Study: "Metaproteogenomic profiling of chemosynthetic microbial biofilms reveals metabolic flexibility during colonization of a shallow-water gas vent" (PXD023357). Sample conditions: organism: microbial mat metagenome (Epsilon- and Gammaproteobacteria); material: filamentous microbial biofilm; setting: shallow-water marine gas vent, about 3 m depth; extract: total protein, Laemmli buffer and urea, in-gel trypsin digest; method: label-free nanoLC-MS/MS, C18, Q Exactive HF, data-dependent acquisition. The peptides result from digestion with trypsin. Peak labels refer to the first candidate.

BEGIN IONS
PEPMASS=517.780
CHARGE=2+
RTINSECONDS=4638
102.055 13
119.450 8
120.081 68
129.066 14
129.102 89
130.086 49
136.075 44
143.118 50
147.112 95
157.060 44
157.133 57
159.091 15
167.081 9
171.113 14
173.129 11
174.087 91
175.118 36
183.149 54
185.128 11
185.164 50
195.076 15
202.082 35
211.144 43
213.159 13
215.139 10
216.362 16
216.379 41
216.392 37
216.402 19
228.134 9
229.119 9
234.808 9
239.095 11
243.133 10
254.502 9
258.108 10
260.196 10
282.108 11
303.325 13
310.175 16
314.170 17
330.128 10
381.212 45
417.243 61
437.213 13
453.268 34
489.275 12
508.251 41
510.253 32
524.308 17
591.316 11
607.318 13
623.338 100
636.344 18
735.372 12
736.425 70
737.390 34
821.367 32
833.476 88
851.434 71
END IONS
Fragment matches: y1 +K (147.112) | y2 +Y (310.175) | y3 +A (381.212) | y4 +E (510.253) | y5 +L (623.338) | y6 +L (736.425) | y7 +P (833.476) | y7 2+ (417.243) | b2 +NS (202.082) | y1-H2O (129.102) | y1-NH3 (130.086) | b3-NH3 (282.108) | a2 (174.087) | int(LEA) (314.170) | int(PLLE) (453.268) | int(PLLEA) (524.308) | imm E (102.055) | imm Y (136.075)
Possible peptides:
- NSPLLEAYK, almost certain
PTMs: none
Chemical formula: C47H75N11O15
Monoisotopic mass: 1033.5444 Da
Explained intensity: 48%
Cleavages seen: 7 of 8
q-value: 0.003
Observed mass: 1033.545 Da